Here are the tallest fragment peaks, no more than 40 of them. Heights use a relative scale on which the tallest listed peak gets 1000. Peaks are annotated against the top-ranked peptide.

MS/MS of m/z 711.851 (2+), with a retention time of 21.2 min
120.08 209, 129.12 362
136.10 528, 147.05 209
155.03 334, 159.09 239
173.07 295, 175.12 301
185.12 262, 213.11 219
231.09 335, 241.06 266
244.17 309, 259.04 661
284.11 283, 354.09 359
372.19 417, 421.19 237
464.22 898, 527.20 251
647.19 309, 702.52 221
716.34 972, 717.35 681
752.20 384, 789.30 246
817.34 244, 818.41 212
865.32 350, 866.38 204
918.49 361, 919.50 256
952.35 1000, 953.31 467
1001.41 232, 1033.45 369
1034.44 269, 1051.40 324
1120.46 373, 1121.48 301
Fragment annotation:
| m/z | ion |
|---|---|
| 147.05 | y1 +K |
| 464.22 | y4 +PYG |
| 752.20 | y6 +C(+57.02)Q |
| 865.32 | y7 +I |
| 952.35 | y8 +S |
| 1051.40 | y9 +V |
| 647.19 | y11^2 +EL |
| 259.04 | b2 +EE |
| 372.19 | b3 +L |
| 241.06 | b2-H2O |
| 354.09 | b3-H2O |
| 231.09 | a2 |
| 702.52 | precursor-H2O^2 |
| 136.10 | imm Y |
| 866.38 | y7 isotope |
| 953.31 | y8 isotope |
Suggested sequence: EELVSIC(+57.02)QPYGK
ID confidence: 0.99
Alternatives: none
Modifications: carbamidomethylation on C7 | Molecular formula: C62H99N15O21S | Explained intensity: 47% | Backbone bonds with an ion: 8 of 11 | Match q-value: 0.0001 | Protein: HL05936p (Neos, Q7KLX0) | Location: 45-56 | Species: Drosophila melanogaster | Order taken from the database: C7-Q8, P9-G11

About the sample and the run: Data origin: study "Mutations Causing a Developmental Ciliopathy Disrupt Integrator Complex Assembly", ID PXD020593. Species in the dataset: Drosophila melanogaster and Homo sapiens. The sample: strain: S2. The sample was digested using trypsin. Source instrument: Orbitrap Fusion. Fragments were measured at unit resolution, so match them within 0.5 m/z.